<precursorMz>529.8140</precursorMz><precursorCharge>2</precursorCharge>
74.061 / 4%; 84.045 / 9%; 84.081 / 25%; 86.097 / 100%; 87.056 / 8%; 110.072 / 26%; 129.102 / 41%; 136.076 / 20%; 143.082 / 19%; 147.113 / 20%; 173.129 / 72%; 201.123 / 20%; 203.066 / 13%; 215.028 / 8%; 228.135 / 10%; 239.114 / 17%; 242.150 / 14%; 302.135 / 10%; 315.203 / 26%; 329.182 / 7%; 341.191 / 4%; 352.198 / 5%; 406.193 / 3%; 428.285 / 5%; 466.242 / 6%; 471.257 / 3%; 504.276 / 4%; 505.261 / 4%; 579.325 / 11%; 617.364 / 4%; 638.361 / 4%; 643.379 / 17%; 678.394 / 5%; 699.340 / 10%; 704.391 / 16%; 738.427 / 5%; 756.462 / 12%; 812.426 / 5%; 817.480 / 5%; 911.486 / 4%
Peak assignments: 147.113: y1, 504.276: y5, 617.364: y6, 704.391: y7, 817.480: y8, 242.150: b3, 129.102: y1-H2O, 74.061: immonium T, 84.045: immonium Q-NH3, 84.081: immonium K-NH3, 86.097: immonium L/I
Sequence: GALLSITAGQK (0.99)
Elemental formula: C46H83N13O15
Monoisotopic mass: 1057.6132 Da
Mass error: +0.3 ppm
Bonds covered: 5 of 10
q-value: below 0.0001
Protein match: Lysine-specific demethylase 4A (Kdm4a, Q8BW72)
Location: 894-904
Order not fixed by the main ion series: G1-L3, T7-Q10

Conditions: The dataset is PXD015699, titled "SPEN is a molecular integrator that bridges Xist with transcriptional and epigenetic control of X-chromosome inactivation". Sample organism: Mus musculus. Experimental condition: material: nuclear extract; extract: GFP-trap immunoprecipitate. The sample was digested using trypsin. Acquired on Q Exactive HF-X with HCD.